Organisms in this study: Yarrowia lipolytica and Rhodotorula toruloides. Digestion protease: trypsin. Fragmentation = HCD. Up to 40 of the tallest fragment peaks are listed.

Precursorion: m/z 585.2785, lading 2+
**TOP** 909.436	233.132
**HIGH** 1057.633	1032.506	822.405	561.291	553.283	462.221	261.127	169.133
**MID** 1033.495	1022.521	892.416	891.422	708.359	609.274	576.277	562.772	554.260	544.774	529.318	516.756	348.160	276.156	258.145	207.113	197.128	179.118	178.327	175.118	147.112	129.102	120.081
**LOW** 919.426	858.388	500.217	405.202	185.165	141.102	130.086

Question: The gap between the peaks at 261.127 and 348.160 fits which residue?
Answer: The gap amounts to 87.033; the matching residue is serine (S) at residue mass 87.032.

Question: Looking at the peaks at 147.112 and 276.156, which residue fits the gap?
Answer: The spacing comes out at 129.044. That corresponds to glutamate (E), residue mass 129.043.

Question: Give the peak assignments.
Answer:
147.112,y1 +K
276.156,y2 +E
405.202,y3 +E
462.221,y4 +G
561.291,y5 +V
708.359,y6 +F
822.405,y7 +N
909.436,y8 +S
1022.521,y9 +L
261.127,b2 +M[Oxidation]L
348.160,b3 +S
609.274,b5 +NF
129.102,y1-H2O
130.086,y1-NH3
258.145,y2-H2O
891.422,y8-H2O
892.416,y8-NH3
197.128,b2-CH4SO
233.132,a2
553.283,precursor-CH4SO++
576.277,precursor-H2O++
120.081,imm(F)

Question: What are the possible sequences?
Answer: {"M[Oxidation]LSNFVGEEK": "99%"}

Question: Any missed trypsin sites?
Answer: No missed cleavages.

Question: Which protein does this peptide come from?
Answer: Aminopeptidase (RHTO0S_03e05908g, A0A061AS54, Rhodotorula toruloides), residues 464 to 473; the same sequence is also encoded elsewhere (other genes: 2).

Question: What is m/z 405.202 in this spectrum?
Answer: Assignment for m/z 405.202: y3, i.e. the last 3 residues (EEK), charge 1+.

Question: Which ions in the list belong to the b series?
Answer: b2, b3 and b5.